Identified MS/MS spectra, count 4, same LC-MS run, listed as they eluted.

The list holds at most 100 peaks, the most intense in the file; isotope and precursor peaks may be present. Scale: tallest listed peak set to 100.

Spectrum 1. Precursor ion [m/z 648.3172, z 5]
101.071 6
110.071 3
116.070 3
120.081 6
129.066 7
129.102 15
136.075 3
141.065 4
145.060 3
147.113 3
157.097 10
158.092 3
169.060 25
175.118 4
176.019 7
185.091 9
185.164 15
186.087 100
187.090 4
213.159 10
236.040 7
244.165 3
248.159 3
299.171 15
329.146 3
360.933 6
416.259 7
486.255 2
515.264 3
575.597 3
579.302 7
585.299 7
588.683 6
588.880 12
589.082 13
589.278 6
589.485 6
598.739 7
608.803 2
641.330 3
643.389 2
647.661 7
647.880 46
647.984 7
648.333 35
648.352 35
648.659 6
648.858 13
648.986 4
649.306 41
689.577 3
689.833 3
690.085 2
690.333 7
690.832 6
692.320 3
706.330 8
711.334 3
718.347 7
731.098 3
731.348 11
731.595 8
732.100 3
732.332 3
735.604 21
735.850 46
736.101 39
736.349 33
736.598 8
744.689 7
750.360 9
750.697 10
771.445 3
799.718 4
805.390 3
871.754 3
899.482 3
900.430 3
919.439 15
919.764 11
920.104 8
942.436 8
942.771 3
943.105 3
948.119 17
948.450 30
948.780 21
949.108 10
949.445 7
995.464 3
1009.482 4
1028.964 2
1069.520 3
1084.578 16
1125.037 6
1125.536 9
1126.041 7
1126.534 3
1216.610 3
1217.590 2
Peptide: GQLPSGSSQFPHGQKGQHYFGQKDQQHTK
Match probability: 90%
Lower-ranked matches: nothing close
Modifications: none
Chemical formula: C141H209N45O44
Annotation:
147.11,y1
248.16,y2
641.33,y5
1069.52,y9
1216.61,y10
608.80,y10++
690.33,y11++
1125.04,y19++
750.36,y19+++
948.12,y25+++
588.68,y26^5
186.09,b2
299.17,b3
129.10,y1-H2O
116.07,y2-NH3++
169.06,b2-NH3
158.09,a2
329.15,PSGS internal
101.07,immonium Q
110.07,immonium H
120.08,immonium F
136.08,immonium Y
187.09,b2 isotope
588.88,y26^5 isotope
589.08,y26^5 2nd isotope
589.28,y26^5 3rd isotope
690.83,y11++ isotope
750.70,y19+++ isotope
948.45,y25+++ isotope
948.78,y25+++ 2nd isotope
949.11,y25+++ 3rd isotope
1125.54,y19++ isotope
1126.04,y19++ 2nd isotope
1126.53,y19++ 3rd isotope

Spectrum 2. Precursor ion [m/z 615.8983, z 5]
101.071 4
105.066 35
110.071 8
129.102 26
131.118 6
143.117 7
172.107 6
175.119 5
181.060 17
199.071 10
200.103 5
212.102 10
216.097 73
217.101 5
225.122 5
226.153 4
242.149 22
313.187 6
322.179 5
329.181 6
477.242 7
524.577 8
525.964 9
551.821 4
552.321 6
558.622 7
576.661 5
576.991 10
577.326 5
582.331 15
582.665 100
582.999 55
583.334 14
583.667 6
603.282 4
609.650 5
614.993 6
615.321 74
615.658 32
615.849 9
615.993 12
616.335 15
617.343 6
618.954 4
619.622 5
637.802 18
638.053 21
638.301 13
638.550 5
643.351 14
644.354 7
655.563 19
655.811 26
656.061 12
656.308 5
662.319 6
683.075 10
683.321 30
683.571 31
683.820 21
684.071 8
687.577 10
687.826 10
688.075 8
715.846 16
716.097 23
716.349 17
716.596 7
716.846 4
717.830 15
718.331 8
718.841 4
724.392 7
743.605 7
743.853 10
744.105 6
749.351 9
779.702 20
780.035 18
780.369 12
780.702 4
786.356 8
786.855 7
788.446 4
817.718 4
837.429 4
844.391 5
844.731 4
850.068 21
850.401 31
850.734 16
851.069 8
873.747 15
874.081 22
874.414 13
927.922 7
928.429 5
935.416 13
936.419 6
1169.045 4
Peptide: SQIQAPNPKQEPWHGENAKGESGQSTNR
Match probability: 99%
Lower-ranked matches: nothing close
Modifications: none
Chemical formula: C128H199N43O46
Annotation:
175.12,y1
477.24,y4
662.32,y6
749.35,y7
935.42,y9
717.83,y14++
786.36,y15++
524.58,y15+++
927.92,y17++
618.95,y17+++
1169.05,y21++
779.70,y21+++
817.72,y22+++
850.07,y23+++
873.75,y24+++
216.10,b2
329.18,b3
199.07,b2-NH3
313.19,IQA internal
101.07,immonium Q
110.07,immonium H
217.10,b2 isotope
718.33,y14++ isotope
780.04,y21+++ isotope
780.37,y21+++ 2nd isotope
780.70,y21+++ 3rd isotope
786.86,y15++ isotope
850.40,y23+++ isotope
850.73,y23+++ 2nd isotope
851.07,y23+++ 3rd isotope
874.08,y24+++ isotope
874.41,y24+++ 2nd isotope
928.43,y17++ isotope
936.42,y9 isotope

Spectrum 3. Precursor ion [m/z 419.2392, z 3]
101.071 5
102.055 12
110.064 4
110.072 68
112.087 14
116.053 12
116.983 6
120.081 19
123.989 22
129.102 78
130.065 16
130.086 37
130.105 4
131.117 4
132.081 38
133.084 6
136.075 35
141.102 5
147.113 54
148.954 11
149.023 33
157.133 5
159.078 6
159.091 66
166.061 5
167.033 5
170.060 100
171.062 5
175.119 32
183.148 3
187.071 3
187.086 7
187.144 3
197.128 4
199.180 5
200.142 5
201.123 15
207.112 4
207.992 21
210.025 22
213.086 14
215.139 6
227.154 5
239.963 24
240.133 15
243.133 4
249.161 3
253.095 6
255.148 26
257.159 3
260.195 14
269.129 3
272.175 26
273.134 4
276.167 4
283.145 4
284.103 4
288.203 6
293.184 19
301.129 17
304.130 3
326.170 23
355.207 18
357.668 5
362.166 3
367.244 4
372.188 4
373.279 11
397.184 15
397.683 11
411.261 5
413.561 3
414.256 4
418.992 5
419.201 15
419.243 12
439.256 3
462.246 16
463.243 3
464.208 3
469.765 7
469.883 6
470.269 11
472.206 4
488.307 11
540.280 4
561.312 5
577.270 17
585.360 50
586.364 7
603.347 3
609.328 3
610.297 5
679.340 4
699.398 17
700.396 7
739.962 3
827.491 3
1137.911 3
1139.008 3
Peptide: WIQ(+0.98)KNPDLLK
Match probability: 99%
Lower-ranked matches: nothing close
Modifications: deamidation on Q3
Chemical formula: C59H94N14O16
Annotation:
147.11,y1
260.20,y2
373.28,y3
187.14,y3++
488.31,y4
585.36,y5
293.18,y5++
699.40,y6
827.49,y7
414.26,y7++
129.10,y1-H2O
130.09,y1-NH3
469.77,y8-H2O++
470.27,y8-NH3++
540.28,b4-NH3
272.18,a2
413.56,p-NH3+++
326.17,PDL internal
372.19,Q(+0.98)KN internal
439.26,PDLL internal
159.09,immonium W
130.11,y1-H2O isotope
586.36,y5 isotope
700.40,y6 isotope

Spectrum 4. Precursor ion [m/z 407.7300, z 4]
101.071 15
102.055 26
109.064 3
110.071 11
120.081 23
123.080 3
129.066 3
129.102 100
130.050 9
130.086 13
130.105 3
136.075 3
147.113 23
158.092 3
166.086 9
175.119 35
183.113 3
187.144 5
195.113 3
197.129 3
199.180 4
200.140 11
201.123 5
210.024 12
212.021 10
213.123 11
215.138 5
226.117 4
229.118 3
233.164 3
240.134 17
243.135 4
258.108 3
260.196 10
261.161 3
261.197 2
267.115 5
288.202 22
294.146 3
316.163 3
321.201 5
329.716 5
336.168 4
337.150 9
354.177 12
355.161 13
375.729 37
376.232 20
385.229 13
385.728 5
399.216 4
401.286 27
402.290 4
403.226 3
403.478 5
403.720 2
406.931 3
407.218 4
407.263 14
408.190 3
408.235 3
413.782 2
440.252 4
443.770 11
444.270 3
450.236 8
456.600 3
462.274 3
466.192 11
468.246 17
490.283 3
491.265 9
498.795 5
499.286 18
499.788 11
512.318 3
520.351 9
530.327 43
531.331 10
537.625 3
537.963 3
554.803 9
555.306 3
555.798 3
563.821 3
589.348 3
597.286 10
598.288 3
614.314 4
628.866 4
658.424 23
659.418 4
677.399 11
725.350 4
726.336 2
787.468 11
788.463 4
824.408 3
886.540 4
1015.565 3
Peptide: QN(+0.98)KLEQVEKELLR
Match probability: 99%
Lower-ranked matches: nothing close
Modifications: deamidation on N2
Chemical formula: C70H122N20O24
Annotation:
175.12,y1
288.20,y2
401.29,y3
530.33,y4
658.42,y5
329.72,y5++
787.47,y6
886.54,y7
443.77,y7++
628.87,y10++
462.27,y11+++
243.14,b4++
614.31,b5
158.09,y1-NH3
512.32,y4-H2O
321.20,y5-NH3++
385.23,y6-H2O++
498.80,y8-H2O++
499.29,y8-NH3++
354.18,b3-H2O
355.16,b3-NH3
468.25,b4-NH3
597.29,b5-NH3
725.35,b6-NH3
824.41,b7-NH3
101.07,a1
403.23,p-H2O++++
403.48,p-NH3++++
102.06,immonium E
385.73,y6-H2O++ isotope
402.29,y3 isotope
444.27,y7++ isotope
499.79,y8-NH3++ isotope
531.33,y4 isotope
598.29,b5-NH3 isotope

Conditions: Species sampled: Homo sapiens. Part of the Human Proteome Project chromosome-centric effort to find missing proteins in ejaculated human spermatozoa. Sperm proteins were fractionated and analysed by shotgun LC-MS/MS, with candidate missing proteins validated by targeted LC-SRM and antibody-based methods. Sample details: material: ejaculated spermatozoa. Digest: trypsin. These are HCD spectra.